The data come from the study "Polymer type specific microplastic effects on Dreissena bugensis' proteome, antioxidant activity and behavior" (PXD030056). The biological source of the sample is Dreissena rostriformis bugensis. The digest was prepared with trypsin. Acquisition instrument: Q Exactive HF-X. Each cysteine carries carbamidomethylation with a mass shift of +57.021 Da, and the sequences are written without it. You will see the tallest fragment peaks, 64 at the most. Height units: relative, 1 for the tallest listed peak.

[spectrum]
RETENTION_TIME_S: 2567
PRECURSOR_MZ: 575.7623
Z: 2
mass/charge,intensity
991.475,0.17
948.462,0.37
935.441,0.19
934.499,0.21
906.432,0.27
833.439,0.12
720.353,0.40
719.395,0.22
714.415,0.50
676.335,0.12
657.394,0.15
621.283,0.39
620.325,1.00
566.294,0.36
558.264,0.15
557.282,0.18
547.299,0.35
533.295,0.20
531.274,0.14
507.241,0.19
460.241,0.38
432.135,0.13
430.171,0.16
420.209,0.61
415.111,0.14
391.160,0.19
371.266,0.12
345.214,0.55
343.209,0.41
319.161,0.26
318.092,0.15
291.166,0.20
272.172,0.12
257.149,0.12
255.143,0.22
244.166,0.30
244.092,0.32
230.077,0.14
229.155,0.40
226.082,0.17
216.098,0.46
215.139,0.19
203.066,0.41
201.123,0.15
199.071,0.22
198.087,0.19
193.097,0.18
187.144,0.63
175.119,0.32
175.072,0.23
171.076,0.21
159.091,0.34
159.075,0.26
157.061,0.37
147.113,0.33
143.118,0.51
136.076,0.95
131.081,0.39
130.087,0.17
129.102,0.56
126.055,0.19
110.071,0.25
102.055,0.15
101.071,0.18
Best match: SDDNVSITGDK
Confidence: high
Monoisotopic mass: 1149.5150 Da
Mass error: -4.3 ppm
Explained intensity: 26%
Backbone bonds with an ion: 8 of 10
Precursor neutral mass: 1149.510 Da
Cleavage: one end was not made by the enzyme
Peak labels:
129.10,y(1)-H2O
130.09,y(1)-NH3
147.11,y(1)
175.07,a(2)
203.07,b(2)
318.09,b(3)
319.16,y(3)
415.11,b(4)-NH3
420.21,y(4)
432.14,b(4)
533.30,y(5)
620.33,y(6)
719.40,y(7)
833.44,y(8)
948.46,y(9)